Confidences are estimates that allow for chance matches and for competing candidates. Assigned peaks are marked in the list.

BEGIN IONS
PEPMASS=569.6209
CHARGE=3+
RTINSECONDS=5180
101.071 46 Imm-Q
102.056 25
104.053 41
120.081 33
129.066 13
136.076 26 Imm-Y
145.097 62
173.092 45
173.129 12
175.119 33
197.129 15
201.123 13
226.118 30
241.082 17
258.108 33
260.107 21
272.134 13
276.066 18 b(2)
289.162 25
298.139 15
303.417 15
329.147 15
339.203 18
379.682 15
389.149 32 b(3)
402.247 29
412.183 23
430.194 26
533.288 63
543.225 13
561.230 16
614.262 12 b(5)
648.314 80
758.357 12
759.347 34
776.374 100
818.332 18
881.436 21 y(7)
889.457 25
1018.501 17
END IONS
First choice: DC[Carbamidomethyl]IPQIVTDYLQNK, 90%
Modified residues: carbamidomethylation on C2; Formula: C74H119N19O25S; Theoretical neutral mass: 1705.8345 Da; Precursor error: +3.7 ppm; Protein match: Alcohol dehydrogenase 6A (class V) (Adh6a, E9Q5Z6); Species: Mus musculus; Stretches of unproven order: D1-C2, P4-Q5, I6-V7, T8-K14

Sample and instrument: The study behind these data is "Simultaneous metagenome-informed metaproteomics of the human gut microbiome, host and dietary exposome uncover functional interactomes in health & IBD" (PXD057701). Species listed for the study: Homo sapiens and Mus musculus. Proteolytic enzyme: trypsin. Ions fragmented via HCD.